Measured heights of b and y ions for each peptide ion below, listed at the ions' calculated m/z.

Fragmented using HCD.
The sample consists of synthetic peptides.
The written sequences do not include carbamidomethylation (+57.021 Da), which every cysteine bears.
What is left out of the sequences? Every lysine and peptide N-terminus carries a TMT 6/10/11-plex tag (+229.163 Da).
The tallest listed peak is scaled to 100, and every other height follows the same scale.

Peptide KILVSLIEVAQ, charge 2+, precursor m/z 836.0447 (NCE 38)
```
147.076/21 = y1
218.114/19 = y2
317.182/2 = y3
500.352/70 = b5++
556.894/98 = b6++
587.428/7 = b1
613.436/61 = b7++
677.957/100 = b8++
700.512/5 = b2
727.492/7 = b9++
813.596/7 = b3
912.665/7 = b4
999.697/7 = b5
1112.781/6 = b6
1225.865/4 = b7
1354.907/7 = b8
1453.976/1 = b9
```

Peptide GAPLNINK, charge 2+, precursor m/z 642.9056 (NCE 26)
```
287.192/7 = b1
358.229/94 = b2
376.276/18 = y1
464.295/16 = y6++
490.319/23 = y2
499.813/7 = y7++
568.366/7 = b4
603.403/9 = y3
682.409/8 = b5
795.493/17 = b6
909.536/16 = b7
927.582/100 = y6
```

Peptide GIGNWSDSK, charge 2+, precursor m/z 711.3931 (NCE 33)
```
287.192/18 = b1
376.276/48 = y1
400.276/25 = b2
457.297/13 = b3
463.308/100 = y2
571.340/21 = b4
578.335/9 = y3
665.367/23 = y4
757.419/13 = b5
844.451/6 = b6
851.446/17 = y5
959.478/62 = b7
965.489/6 = y6
1022.510/20 = y7
1135.594/7 = y8
```

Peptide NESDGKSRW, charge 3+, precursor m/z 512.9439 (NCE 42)
```
205.097/7 = y1
344.213/32 = b1
361.198/5 = y2
431.758/70 = y5++
448.230/6 = y3
473.256/47 = b2
532.788/19 = y7++
545.301/28 = b6++
560.288/22 = b3
588.817/31 = b7++
597.309/87 = y8++
675.315/100 = b4
732.336/10 = b5
862.510/4 = y5
```

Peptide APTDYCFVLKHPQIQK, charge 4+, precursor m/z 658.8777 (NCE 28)
```
301.207/9 = b1
373.242/2 = y4++
376.276/7 = y1
421.768/100 = y5++
446.287/2 = y7+++
483.982/3 = y8+++
490.298/6 = y6++
504.334/13 = y2
517.005/2 = y9+++
566.027/2 = y10+++
597.660/20 = b11+++
614.335/19 = b4
617.418/20 = y3
619.371/3 = y11+++
630.011/2 = b12+++
668.927/10 = y7++
672.697/17 = b13+++
673.725/21 = y12+++
710.392/6 = b14+++
712.068/1 = y13+++
725.469/13 = y8++
775.003/5 = y9++
777.398/5 = b5
778.101/7 = y15+++
827.457/17 = b10++
842.530/13 = y5
848.537/5 = y10++
895.987/43 = b11++
928.553/2 = y11++
937.429/2 = b6
979.589/2 = y6
1084.497/2 = b7
```

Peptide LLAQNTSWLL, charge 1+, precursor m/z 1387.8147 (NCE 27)
```
343.254/12 = b1
456.338/24 = b2
527.375/26 = b3
655.434/34 = b4
769.477/33 = b5
861.446/2 = y7
870.525/40 = b6
932.484/2 = y8
957.557/53 = b7
1045.568/3 = y9
1143.636/70 = b8
1256.720/100 = b9
```

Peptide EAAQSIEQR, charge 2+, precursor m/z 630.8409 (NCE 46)
```
175.119/100 = y1
303.178/87 = y2
359.213/67 = b1
430.250/68 = b2
432.220/9 = y3
501.287/81 = b3
545.304/7 = y4
629.346/77 = b4
632.336/10 = y5
716.378/65 = b5
760.395/4 = y6
829.462/6 = b6
831.432/8 = y7
902.469/22 = y8
958.504/6 = b7
```

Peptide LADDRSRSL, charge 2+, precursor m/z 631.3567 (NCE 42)
```
132.102/5 = y1
219.134/9 = y2
309.688/7 = y5++
343.254/45 = b1
367.201/10 = y6++
375.235/16 = y3
400.727/7 = b5++
414.291/24 = b2
462.267/19 = y4
522.293/34 = b7++
529.318/100 = b3
565.809/41 = b8++
618.368/50 = y5
644.345/75 = b4
733.395/15 = y6
800.446/3 = b5
887.478/4 = b6
```

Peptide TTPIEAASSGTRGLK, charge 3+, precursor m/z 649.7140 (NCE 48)
```
331.218/100 = b1
376.276/94 = y1
432.266/96 = b2
474.295/9 = y7++
489.360/13 = y2
529.318/3 = b3
546.381/51 = y3
553.330/4 = y9++
588.849/12 = y10++
642.402/31 = b4
653.370/5 = y11++
758.438/13 = y13++
771.445/30 = b5
842.482/10 = b6
913.519/5 = b7
1034.616/6 = y8
1105.653/5 = y9
1176.690/8 = y10
1305.732/6 = y11
```

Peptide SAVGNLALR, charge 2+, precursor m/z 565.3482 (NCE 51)
```
175.119/93 = y1
288.203/9 = y2
317.202/47 = b1
359.240/8 = y3
388.239/66 = b2
472.324/5 = y4
487.308/40 = b3
544.329/64 = b4
586.367/1 = y5
643.389/5 = y6
658.372/100 = b5
742.457/2 = y7
771.456/8 = b6
813.494/2 = y8
```

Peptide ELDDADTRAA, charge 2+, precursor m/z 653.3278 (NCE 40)
```
161.092/4 = y2
317.193/4 = y3
359.213/23 = b1
418.241/100 = y4
472.297/8 = b2
533.268/4 = y5
573.285/3 = b8++
587.324/17 = b3
604.305/13 = y6
702.351/30 = b4
719.332/7 = y7
773.388/9 = b5
834.359/2 = y8
888.415/31 = b6
947.443/4 = y9
```

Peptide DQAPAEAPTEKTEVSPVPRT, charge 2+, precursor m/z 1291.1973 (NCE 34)
```
345.197/60 = b1
373.219/23 = y3
473.256/68 = b2
544.293/100 = b3
569.341/21 = y5
656.373/19 = y6
712.383/17 = b5
755.441/19 = y7
835.470/18 = y13++
841.425/55 = b6
870.988/23 = y14++
884.484/10 = y8
912.462/41 = b7
935.510/9 = y15++
1019.555/58 = y17++
1055.073/21 = y18++
1105.091/18 = b17++
1110.563/37 = b9
1119.102/61 = y19++
1231.668/16 = b19++
1342.789/16 = y10
1669.932/29 = y13
1740.969/21 = y14
```